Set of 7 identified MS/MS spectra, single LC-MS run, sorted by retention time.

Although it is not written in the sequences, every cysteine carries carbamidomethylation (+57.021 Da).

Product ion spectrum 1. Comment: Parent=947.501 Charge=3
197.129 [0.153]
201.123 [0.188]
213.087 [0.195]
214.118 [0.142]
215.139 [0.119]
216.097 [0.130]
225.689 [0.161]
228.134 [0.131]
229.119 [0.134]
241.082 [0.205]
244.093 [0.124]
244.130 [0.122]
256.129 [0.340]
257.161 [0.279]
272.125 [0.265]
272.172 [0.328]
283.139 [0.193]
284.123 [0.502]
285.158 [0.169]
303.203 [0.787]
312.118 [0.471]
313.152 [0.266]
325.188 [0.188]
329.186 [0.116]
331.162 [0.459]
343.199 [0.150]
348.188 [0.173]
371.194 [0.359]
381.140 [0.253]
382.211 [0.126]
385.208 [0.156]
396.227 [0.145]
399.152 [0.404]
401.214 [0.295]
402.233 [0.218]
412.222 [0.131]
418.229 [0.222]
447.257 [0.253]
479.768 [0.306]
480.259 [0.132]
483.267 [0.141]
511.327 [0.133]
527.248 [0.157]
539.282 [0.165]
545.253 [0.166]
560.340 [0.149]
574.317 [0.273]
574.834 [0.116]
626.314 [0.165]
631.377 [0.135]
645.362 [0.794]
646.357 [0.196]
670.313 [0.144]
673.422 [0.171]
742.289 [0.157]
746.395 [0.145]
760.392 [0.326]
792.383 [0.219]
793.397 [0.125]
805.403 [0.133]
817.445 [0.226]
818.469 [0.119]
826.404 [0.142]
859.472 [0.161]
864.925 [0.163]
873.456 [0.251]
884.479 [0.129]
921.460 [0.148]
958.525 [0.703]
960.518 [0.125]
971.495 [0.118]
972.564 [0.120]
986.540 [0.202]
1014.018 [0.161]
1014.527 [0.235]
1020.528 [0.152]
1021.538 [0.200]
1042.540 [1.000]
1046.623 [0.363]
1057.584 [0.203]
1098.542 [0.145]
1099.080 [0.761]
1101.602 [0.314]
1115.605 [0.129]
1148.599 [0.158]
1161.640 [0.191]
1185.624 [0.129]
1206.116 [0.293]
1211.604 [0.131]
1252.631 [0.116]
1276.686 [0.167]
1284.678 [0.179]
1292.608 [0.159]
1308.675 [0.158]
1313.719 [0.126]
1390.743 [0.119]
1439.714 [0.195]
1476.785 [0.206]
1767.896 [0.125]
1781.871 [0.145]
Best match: SSVGVDVIGGNVATRDGAQALIDAGVDGVK 99%
Elemental formula: C119H202N36O44
Share of listed intensity explained: 38%
Stretches of unproven order: S1-G4, G10-D16, G17-A18, G25-V26, G28-K30
Labelled peaks:
- y3, 303.203
- y4, 418.229
- y6, 574.317
- y7, 645.362
- y8, 760.392
- y9, 873.456
- y10, 986.540
- y11, 1057.584
- y12, 1185.624
- y14, 1313.719
- y21++, 1014.018
- y22++, 1042.540
- y23++, 1099.080
- y24++, 1148.599
- y25++, 1206.116
- b4, 331.162
- b6, 545.253
- b3-H2O, 256.129
- b4-H2O, 313.152
- b5-H2O, 412.222
- b6-H2O, 527.248
- b7-H2O, 626.314
- internal IGG, 228.134
- internal DGA, 244.093
- internal SVG, 244.130
- internal GVD, 272.125
- internal SVGV, 343.199
- internal DVIG, 385.208
- y21++ iso1, 1014.527

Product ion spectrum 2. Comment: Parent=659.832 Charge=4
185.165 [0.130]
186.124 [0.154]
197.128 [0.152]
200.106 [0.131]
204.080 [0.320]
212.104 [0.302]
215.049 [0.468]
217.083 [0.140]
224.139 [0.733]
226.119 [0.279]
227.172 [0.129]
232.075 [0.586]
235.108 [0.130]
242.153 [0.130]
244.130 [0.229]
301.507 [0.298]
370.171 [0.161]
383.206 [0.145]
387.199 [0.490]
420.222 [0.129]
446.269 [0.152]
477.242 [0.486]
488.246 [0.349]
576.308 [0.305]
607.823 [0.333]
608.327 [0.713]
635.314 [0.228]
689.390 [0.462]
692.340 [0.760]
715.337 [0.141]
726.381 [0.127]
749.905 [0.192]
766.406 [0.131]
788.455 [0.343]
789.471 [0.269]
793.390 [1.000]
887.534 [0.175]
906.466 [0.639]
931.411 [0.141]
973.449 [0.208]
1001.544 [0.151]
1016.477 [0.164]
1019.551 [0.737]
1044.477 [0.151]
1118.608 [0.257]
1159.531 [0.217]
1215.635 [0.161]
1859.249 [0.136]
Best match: ACADTGRDVSELDKVLLTGFTPDR 90%
Elemental formula: C111H182N32O40S
Share of listed intensity explained: 38%
Stretches of unproven order: A1-C2, A3-V15, P22-R24
Labelled peaks:
- y3, 387.199
- y4, 488.246
- y5, 635.314
- y6, 692.340
- y7, 793.390
- y8, 906.466
- y9, 1019.551
- b2, 232.075
- y3-NH3, 370.171
- y9-H2O, 1001.544
- a2, 204.080

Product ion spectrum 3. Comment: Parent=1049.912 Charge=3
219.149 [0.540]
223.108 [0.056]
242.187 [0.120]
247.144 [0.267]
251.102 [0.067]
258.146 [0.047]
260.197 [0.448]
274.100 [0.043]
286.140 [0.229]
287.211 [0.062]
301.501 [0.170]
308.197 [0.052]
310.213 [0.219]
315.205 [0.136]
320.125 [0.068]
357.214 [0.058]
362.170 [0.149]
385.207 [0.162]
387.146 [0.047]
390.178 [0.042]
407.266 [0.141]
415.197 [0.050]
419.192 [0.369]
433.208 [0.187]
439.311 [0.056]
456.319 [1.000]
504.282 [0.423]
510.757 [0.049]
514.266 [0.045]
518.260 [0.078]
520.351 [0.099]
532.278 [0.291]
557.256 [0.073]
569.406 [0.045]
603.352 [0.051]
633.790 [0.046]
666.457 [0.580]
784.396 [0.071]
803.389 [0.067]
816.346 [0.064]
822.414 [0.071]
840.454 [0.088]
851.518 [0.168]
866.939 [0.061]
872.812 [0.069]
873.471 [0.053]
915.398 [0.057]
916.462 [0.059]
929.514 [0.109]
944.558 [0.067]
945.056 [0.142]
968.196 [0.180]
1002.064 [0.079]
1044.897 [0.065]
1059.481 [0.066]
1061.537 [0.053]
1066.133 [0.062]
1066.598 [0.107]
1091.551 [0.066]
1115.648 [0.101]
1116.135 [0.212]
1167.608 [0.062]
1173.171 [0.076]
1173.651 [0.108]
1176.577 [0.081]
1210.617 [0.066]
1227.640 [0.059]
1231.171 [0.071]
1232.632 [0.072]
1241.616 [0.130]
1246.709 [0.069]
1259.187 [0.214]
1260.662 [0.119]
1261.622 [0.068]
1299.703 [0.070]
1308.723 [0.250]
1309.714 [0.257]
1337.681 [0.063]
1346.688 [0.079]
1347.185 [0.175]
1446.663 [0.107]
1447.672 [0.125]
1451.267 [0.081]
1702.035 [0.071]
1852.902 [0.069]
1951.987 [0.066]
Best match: FVDGIVGDDVKDADGRLHTGITSIPLPVLK 99%
Elemental formula: C141H231N37O44
Share of listed intensity explained: 67%
Stretches of unproven order: F1-V2, G7-D8, A13-D14, G15-I24, P27-V28, L29-K30
Labelled peaks:
- y2, 260.197
- y4, 456.319
- y5, 569.406
- y6, 666.457
- y16, 1702.035
- y16++, 851.518
- y18++, 944.558
- y19++, 1002.064
- y20++, 1066.133
- y21++, 1115.648
- y22++, 1173.171
- y24++, 1259.187
- y25++, 1308.723
- y27+++, 929.514
- y28++, 1451.267
- b2, 247.144
- b3, 362.170
- b4, 419.192
- b5, 532.278
- b8, 803.389
- b14, 1446.663
- b24++, 1241.616
- b26++, 1346.688
- y2-H2O, 242.187
- y25-H2O++, 1299.703
- b5-H2O, 514.266
- b23-NH3++, 1176.577
- b24-H2O++, 1232.632
- b26-H2O++, 1337.681
- a2, 219.149
- a5, 504.282
- internal DGI, 286.140
- internal PLP, 308.197
- internal LPV, 310.213
- internal VDGI, 385.207
- internal PLPV, 407.266
- internal PLPVL, 520.351
- y18++ iso1, 945.056
- b26++ iso1, 1347.185
- b14 iso1, 1447.672

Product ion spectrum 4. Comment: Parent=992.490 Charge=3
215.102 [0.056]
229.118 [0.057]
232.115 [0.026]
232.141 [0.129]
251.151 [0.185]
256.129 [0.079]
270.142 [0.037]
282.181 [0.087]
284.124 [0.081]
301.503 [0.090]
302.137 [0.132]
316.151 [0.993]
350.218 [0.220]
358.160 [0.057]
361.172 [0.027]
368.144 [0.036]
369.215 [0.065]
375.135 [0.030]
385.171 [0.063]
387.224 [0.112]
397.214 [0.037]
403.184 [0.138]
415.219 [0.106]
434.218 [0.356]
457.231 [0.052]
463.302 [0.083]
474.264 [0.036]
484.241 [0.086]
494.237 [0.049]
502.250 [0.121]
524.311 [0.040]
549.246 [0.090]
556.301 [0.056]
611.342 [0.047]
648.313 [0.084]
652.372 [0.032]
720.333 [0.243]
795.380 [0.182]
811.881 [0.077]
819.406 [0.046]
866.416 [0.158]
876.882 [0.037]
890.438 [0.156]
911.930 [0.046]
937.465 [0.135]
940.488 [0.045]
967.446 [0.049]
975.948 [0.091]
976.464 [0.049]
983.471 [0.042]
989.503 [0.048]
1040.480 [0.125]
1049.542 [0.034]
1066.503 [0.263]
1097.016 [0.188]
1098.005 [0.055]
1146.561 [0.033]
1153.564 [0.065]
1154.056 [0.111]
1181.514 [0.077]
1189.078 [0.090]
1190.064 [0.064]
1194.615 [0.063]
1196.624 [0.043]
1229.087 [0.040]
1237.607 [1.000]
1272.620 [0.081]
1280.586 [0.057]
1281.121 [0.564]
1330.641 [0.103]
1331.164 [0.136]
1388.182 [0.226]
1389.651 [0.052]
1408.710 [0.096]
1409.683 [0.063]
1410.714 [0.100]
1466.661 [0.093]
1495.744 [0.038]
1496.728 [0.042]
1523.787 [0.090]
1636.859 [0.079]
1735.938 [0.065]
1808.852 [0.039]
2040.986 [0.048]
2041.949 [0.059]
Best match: SLDVSPALLEQAERGEVDEAAFVDCVR 99%
Elemental formula: C126H203N35O46S
Share of listed intensity explained: 67%
Stretches of unproven order: S1-L2, A12-E13, G15-E16, C25-R27
Labelled peaks:
- y3, 434.218
- y4, 549.246
- y5, 648.313
- y6, 795.380
- y7, 866.416
- y8, 937.465
- y9, 1066.503
- y10, 1181.514
- y11, 1280.586
- y13, 1466.661
- y14++, 811.881
- y16++, 911.930
- y17++, 975.948
- y18++, 1040.480
- y19++, 1097.016
- y20++, 1153.564
- y21++, 1189.078
- y22++, 1237.607
- y23++, 1281.121
- y24++, 1330.641
- y25++, 1388.182
- b3, 316.151
- b4, 415.219
- b5, 502.250
- y17-NH3++, 967.446
- y22-NH3++, 1229.087
- y23-NH3++, 1272.620
- b4-H2O, 397.214
- b5-H2O, 484.241
- a4, 387.224
- internal DV, 215.102
- internal LD, 229.118
- internal SPA, 256.129
- internal PAL, 282.181
- internal DVS-H2O, 284.124
- internal DVS, 302.137
- internal SPAL, 369.215
- internal VDC, 375.135
- internal PALLE, 524.311
- internal PALLEQ, 652.372
- y20++ iso1, 1154.056

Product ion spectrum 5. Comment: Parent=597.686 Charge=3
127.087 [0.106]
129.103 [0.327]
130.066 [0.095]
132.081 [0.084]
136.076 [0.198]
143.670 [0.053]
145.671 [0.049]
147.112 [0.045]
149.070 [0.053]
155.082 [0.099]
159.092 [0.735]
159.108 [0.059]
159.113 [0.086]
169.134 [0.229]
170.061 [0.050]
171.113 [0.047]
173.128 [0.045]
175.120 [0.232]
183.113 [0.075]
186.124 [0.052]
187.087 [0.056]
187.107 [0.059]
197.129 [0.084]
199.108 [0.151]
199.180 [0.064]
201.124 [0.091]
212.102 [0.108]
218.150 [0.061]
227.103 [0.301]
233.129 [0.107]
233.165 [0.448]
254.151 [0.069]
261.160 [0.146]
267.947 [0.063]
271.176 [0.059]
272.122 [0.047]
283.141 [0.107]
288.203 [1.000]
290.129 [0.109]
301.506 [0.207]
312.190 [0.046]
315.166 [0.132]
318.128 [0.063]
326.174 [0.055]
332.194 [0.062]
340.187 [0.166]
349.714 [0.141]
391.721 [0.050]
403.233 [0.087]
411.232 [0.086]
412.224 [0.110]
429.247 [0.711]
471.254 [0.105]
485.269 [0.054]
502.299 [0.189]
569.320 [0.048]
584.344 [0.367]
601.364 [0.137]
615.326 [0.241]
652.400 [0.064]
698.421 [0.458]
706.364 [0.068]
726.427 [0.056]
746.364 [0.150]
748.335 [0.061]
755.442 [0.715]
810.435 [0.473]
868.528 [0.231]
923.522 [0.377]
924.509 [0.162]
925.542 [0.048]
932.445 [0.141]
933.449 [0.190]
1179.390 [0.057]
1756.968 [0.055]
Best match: KAGDVIPEILGPVVDLR 99%
Elemental formula: C81H139N21O24
Share of listed intensity explained: 41%
Stretches of unproven order: K1-V5, P7-E8
Labelled peaks:
- y1, 175.120
- y2, 288.203
- y3, 403.233
- y4, 502.299
- y5, 601.364
- y6, 698.421
- y6++, 349.714
- y7, 755.442
- y8, 868.528
- b5, 471.254
- b6, 584.344
- b8, 810.435
- b9, 923.522
- y2-NH3, 271.176
- y4-NH3, 485.269
- b2-NH3, 183.113
- b7-H2O++, 332.194
- internal GPV, 254.151
- internal GDV, 272.122
- internal IPE, 340.187

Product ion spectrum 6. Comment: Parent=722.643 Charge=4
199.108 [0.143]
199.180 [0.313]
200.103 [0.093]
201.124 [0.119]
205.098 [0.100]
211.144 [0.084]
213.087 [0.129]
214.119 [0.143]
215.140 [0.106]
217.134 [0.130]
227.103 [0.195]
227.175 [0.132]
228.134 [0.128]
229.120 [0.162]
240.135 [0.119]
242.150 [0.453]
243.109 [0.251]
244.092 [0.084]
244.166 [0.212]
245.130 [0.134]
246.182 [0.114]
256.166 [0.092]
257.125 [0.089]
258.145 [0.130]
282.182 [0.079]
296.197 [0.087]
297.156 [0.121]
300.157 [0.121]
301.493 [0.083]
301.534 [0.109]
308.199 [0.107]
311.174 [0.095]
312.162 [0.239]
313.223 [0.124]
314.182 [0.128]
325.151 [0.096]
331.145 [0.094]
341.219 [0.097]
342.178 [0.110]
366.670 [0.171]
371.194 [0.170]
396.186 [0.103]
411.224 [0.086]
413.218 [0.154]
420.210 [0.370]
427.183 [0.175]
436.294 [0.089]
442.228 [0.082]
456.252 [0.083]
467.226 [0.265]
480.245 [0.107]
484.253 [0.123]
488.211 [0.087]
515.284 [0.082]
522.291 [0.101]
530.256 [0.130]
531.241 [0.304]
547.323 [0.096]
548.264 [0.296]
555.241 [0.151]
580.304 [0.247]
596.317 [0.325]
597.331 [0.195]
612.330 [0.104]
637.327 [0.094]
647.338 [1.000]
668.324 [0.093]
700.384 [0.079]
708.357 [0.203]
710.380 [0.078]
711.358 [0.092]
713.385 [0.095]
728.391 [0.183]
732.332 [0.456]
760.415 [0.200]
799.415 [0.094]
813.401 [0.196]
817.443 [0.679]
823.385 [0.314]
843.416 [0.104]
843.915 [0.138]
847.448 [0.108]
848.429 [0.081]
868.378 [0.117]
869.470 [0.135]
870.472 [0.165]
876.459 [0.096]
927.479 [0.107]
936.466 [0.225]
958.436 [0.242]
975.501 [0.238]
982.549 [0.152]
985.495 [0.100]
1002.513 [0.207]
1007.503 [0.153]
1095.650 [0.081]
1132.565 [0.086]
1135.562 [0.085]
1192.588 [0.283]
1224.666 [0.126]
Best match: VAAVEAAKEILEKGDTLFGQGIVQGSEK 90%
Elemental formula: C127H211N33O43
Share of listed intensity explained: 34%
Stretches of unproven order: V1-A3, E5-A7, K8-E9, K13-F18, G19-Q20, G25-K28
Labelled peaks:
- y4, 420.210
- y5, 548.264
- y6, 647.338
- y7, 760.415
- y8, 817.443
- y10, 1002.513
- b3, 242.150
- b4, 341.219
- b7, 612.330
- b9, 869.470
- b10, 982.549
- b11, 1095.650
- b12, 1224.666
- y2-H2O, 258.145
- y5-H2O, 530.256
- y5-NH3, 531.241
- y8-H2O, 799.415
- y9-H2O, 927.479
- y10-NH3, 985.495
- y11-NH3, 1132.565
- a4, 313.223
- internal GQG, 243.109
- internal AVE, 300.157
- internal AAVE, 371.194

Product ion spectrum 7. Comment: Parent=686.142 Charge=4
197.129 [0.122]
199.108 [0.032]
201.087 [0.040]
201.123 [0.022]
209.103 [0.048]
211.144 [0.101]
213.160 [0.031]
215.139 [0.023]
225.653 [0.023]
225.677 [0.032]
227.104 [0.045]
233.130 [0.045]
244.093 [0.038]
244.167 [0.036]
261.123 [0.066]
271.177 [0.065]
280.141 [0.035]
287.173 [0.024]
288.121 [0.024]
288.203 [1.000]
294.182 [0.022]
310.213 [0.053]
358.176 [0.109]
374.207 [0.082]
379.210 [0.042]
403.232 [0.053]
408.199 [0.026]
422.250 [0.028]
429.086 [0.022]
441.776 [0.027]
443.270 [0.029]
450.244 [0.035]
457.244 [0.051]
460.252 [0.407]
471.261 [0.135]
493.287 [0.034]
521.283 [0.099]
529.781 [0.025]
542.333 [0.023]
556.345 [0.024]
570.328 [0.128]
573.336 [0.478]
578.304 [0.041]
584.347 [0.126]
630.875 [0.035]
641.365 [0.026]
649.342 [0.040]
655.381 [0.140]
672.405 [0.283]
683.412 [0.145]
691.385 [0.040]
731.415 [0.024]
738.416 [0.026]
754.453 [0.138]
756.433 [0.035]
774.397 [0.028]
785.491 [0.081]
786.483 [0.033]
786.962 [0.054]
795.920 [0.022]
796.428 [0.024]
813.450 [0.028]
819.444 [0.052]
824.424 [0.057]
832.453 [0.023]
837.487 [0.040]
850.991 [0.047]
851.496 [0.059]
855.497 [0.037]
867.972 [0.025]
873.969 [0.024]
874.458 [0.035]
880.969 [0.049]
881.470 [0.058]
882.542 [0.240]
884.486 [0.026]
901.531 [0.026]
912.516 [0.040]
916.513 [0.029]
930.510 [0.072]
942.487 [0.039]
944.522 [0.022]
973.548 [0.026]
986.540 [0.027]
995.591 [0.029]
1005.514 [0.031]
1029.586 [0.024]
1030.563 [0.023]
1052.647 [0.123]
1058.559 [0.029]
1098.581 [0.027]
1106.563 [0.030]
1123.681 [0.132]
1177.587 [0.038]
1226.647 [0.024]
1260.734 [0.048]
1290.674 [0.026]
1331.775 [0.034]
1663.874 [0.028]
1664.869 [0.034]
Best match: VPPYLLATGEGAGIAAHAGLPLVIGDLR 99%
Elemental formula: C126H205N33O35
Share of listed intensity explained: 75%
Stretches of unproven order: V1-P2, I14-A15, L27-R28
Labelled peaks:
- y2, 288.203
- y3, 403.232
- y4, 460.252
- y5, 573.336
- y5++, 287.173
- y6, 672.405
- y7, 785.491
- y8, 882.542
- y8++, 441.776
- y10, 1052.647
- y11, 1123.681
- y12, 1260.734
- y12++, 630.875
- y13, 1331.775
- y16++, 786.962
- y18++, 850.991
- b2, 197.129
- b3, 294.182
- b4, 457.244
- b5, 570.328
- b6, 683.412
- b7, 754.453
- b8, 855.497
- b9, 912.516
- b11, 1098.581
- b13, 1226.647
- b19++, 873.969
- b20++, 930.510
- y2-NH3, 271.177
- y6-NH3, 655.381
- b8-H2O, 837.487
- a5, 542.333
- internal AH, 209.103
- internal LP, 211.144
- internal LV, 213.160
- internal PY-CO, 233.130
- internal GEG, 244.093
- internal PY, 261.123
- internal AAH, 280.141
- internal TGE, 288.121
- internal PLV, 310.213
- internal PPY, 358.176
- internal PYL, 374.207
- internal HAGL, 379.210
- internal PPYL, 471.261
- internal PPYLL, 584.347
- y18++ iso1, 851.496

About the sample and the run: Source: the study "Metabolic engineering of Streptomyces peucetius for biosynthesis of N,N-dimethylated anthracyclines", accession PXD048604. The sample was taken from Streptomyces peucetius subsp. caesius. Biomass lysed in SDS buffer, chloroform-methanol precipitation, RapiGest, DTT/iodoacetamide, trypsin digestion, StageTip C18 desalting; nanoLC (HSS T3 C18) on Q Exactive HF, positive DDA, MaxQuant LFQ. Digestion was done with trypsin. MS instrument: Q Exactive HF | fragmentation: HCD.